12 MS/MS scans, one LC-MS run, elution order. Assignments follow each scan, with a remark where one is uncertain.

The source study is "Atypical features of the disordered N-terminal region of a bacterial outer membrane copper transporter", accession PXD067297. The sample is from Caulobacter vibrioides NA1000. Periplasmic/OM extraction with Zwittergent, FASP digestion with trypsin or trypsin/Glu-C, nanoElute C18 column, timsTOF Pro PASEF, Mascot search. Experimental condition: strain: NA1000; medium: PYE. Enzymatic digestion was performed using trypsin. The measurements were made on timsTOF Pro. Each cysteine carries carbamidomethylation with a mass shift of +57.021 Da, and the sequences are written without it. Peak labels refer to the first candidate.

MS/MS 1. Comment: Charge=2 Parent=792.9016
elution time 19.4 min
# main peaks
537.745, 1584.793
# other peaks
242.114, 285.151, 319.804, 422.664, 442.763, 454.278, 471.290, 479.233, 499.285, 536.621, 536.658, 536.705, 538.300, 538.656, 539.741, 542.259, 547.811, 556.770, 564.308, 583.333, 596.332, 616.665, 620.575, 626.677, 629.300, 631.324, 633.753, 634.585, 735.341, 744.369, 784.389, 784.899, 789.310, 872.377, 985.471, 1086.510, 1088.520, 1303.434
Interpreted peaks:
285.151  b3
471.290  a5
499.285  b5
542.259  y6
629.300  y7
784.389  precursor-NH3²⁺
872.377  y9
985.471  y10
1086.510  y11
1584.793  precursor
Leading candidate: VGQTLTINQ(deam)SHGGSGK, probability 70%; else VGQTLTIN(deam)QSHGGSGK, probability 20%
The fragments leave the site open.

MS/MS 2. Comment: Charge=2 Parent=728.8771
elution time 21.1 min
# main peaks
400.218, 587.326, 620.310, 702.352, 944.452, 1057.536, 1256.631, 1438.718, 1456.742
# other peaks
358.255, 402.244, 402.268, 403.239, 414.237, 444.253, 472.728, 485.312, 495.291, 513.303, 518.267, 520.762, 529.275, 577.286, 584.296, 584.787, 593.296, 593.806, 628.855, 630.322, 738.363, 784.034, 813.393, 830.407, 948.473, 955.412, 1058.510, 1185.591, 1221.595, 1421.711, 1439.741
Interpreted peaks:
400.218  b4
402.244  y3
472.728  y8²⁺
495.291  b5-H2O
513.303  b5
520.762  y9-NH3²⁺
529.275  y9²⁺
584.296  y10-H2O²⁺
584.787  y10-NH3²⁺
587.326  y5
593.296  y10²⁺
620.310  y11-NH3²⁺
702.352  y6
738.363  b7-NH3
813.393  y7-NH3
830.407  y7
944.452  y8
1057.536  y9
1185.591  y10
1256.631  y11
1456.742  precursor
Leading candidate: TVAQINQDGQLNR, probability 99%
Calculated mass: 1455.7430 Da | Explained intensity: 78% | Bond coverage: 8 of 12 | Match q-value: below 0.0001 | Order not shown by the fragments: T1-V2, G9-Q10, L11-R13

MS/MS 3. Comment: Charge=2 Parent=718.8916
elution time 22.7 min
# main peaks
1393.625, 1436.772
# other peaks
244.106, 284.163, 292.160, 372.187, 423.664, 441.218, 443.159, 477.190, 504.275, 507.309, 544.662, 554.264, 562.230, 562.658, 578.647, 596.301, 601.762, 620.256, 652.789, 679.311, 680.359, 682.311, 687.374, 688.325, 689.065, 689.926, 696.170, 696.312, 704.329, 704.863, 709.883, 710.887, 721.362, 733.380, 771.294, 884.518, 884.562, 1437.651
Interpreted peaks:
504.275  y5
596.301  b12²⁺
704.329  b7-NH3
709.883  precursor-H2O²⁺
721.362  b7
884.518  y9
1436.772  precursor
Leading candidate: SSSYKPAVLSNGVK, probability 55%; else something else, probability 45%

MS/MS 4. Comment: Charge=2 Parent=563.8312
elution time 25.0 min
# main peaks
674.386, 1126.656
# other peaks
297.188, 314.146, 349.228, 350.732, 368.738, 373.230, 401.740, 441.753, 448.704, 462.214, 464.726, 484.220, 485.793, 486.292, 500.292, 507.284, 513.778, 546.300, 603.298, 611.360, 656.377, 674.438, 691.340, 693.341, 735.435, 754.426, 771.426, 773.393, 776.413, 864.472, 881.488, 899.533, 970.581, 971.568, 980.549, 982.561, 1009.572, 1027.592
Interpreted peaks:
401.740  y7²⁺
441.753  y8-NH3²⁺
485.793  y9²⁺
486.292  y9²⁺ 13C
656.377  y6-H2O
674.386  y6
864.472  b9-NH3
881.488  b9
899.533  y8
970.581  y9
980.549  b10
1009.572  y10-H2O
1027.592  y10
1126.656  precursor
Leading candidate: VGAPKPPSFVK, probability 99%
Calculated mass: 1125.6546 Da | Explained intensity: 79% | Bond coverage: 7 of 10 | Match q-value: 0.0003 | Order not shown by the fragments: P6-F9

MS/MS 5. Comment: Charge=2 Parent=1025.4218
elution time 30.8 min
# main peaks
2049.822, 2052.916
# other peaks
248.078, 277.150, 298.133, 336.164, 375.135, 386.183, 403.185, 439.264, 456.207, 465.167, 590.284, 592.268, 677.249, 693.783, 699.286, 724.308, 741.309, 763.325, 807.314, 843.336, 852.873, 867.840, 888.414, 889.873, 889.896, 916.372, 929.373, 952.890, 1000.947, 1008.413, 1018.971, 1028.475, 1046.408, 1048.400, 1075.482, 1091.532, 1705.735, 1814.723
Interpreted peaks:
403.185  b4
456.207  b5-H2O
465.167  y4
867.840  y16²⁺
916.372  b17²⁺
1046.408  y9
1814.723  b17-NH3
Leading candidate: DSLSAGCDVVLHCNGDMAE, probability 80%; else something else, probability 20%

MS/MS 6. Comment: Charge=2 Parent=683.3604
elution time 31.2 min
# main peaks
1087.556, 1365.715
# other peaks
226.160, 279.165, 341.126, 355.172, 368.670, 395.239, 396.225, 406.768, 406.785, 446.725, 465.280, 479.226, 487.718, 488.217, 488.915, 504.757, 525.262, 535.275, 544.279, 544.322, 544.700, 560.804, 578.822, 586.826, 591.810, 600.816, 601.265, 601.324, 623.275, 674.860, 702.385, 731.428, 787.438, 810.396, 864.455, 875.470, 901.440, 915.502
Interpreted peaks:
279.165  y2
465.280  b5
535.275  b12-H2O²⁺
544.279  b12²⁺
544.322  b6-H2O
591.810  b13-H2O²⁺
600.816  b13²⁺
674.860  precursor-NH3²⁺
787.438  b9
901.440  y9
915.502  b10
1087.556  b12
1365.715  precursor
Leading candidate: PKPAAPPAGQGDLF, probability 85%; else something else, probability 15%
Calculated mass: 1364.7089 Da | Explained intensity: 59% | Bond coverage: 5 of 13 | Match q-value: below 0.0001 | Order not shown by the fragments: P1-A5, P6-G9, G11-D12

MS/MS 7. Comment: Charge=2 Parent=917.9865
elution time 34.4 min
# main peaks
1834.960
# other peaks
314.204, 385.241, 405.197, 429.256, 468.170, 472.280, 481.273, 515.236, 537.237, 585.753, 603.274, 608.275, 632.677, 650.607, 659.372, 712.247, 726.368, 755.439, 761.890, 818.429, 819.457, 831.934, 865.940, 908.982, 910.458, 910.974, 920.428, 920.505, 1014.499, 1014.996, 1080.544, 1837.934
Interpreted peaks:
314.204  b3
385.241  b4
472.280  b5
755.439  y6
865.940  y15-NH3²⁺
908.982  precursor-H2O²⁺
1080.544  b10
1834.960  precursor
Leading candidate: SILASNQ(deam)DLHPQILER, probability 30%; else SILASN(deam)QDLHPQILER, probability 10%; else something else, probability 60%
The fragments leave the site open.

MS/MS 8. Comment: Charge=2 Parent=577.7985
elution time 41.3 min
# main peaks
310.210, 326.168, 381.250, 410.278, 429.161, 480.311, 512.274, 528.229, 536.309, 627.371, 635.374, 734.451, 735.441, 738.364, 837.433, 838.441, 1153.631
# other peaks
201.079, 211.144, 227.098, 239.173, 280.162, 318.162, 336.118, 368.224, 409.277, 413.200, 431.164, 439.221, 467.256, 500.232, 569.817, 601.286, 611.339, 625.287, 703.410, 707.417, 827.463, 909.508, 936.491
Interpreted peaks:
310.210  internal-VPL
318.162  y3
326.168  internal-PEV
409.277  internal-VPLV
429.161  b4
500.232  a5
528.229  b5
536.309  internal-PEVPL
625.287  b6
627.371  y6
635.374  internal-PEVPLV
738.364  b7
837.433  b8
936.491  b9
Leading candidate: SDPEVPLVVAE, probability 99%
Calculated mass: 1153.5867 Da | Explained intensity: 51% | Bond coverage: 6 of 10 | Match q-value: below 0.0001 | Order not shown by the fragments: S1-E4, A10-E11

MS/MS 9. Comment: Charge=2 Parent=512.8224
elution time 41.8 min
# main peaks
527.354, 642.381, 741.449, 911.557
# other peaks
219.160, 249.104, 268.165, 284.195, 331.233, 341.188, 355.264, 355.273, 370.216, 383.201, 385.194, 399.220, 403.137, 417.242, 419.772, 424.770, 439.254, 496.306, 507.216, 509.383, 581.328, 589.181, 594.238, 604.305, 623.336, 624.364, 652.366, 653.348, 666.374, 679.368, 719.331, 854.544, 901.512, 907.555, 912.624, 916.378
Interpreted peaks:
268.165  internal-PVA
284.195  b3
331.233  y3
527.354  y5
624.364  y6-H2O
642.381  y6
741.449  y7
854.544  y8
911.557  y9
Leading candidate: LGLVDPVALK, probability 99%
Calculated mass: 1023.6328 Da | Explained intensity: 72% | Bond coverage: 6 of 9 | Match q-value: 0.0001 | Order not shown by the fragments: P6-V7, A8-K10

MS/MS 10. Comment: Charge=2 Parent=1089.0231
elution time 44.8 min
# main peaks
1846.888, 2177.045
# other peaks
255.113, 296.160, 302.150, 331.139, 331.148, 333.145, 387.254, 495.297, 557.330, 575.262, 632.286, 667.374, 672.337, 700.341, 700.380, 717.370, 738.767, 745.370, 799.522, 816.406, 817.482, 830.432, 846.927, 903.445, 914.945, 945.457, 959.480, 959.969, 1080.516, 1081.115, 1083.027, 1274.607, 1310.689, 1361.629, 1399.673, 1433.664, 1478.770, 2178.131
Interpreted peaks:
302.150  internal-PGF
331.139  b3
632.286  b6
717.370  a7
745.370  b7
816.406  b8
830.432  y7
846.927  y15²⁺
903.445  b9
914.945  y17-H2O²⁺
945.457  y8
959.480  y18²⁺
1080.516  precursor-NH3²⁺
1274.607  y11
1361.629  y12
1846.888  y17
2177.045  precursor
Leading candidate: CVAPGFIASPMTDALNEQQK, probability 90%
Calculated mass: 2176.0293 Da | Explained intensity: 63% | Bond coverage: 9 of 19 | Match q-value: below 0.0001 | Order not shown by the fragments: C1-V2, P4-G5, P10-T12, A14-K20

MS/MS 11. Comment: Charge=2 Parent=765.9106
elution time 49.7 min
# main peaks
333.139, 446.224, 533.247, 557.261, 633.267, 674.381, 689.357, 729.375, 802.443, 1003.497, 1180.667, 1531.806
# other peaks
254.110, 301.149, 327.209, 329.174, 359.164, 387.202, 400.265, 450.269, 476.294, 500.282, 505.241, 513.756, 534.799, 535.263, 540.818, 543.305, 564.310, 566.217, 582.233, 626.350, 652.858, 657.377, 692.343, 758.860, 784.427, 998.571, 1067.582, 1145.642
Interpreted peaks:
301.149  internal-TAQ
333.139  y4
446.224  y5
674.381  b6
729.375  y8
784.427  b8-H2O
802.443  b8
998.571  b10
1067.582  b11-H2O
1180.667  b12-H2O
Leading candidate: LLTAQFGAPVSLGGAE, probability 90%
Calculated mass: 1529.8090 Da | Explained intensity: 37% | Bond coverage: 5 of 15 | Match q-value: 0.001 | Order not shown by the fragments: L1-F6, G7-A8, P9-V10, G13-E16

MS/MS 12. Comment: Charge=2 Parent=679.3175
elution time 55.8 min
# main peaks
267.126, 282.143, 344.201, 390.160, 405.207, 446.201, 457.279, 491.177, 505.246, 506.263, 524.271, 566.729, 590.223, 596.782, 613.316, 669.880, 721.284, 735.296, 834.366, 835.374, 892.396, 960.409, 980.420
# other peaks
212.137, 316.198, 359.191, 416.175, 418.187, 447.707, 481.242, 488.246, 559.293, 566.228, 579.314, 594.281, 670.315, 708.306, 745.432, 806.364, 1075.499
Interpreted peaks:
359.191  internal-GSLT
491.177  b4
506.263  y5-H2O
524.271  y5
670.315  precursor-H2O²⁺
735.296  b6
834.366  b7
960.409  b9-H2O
Leading candidate: IM(ox)DDPFVGSLTF, probability 70%; else something else, probability 30%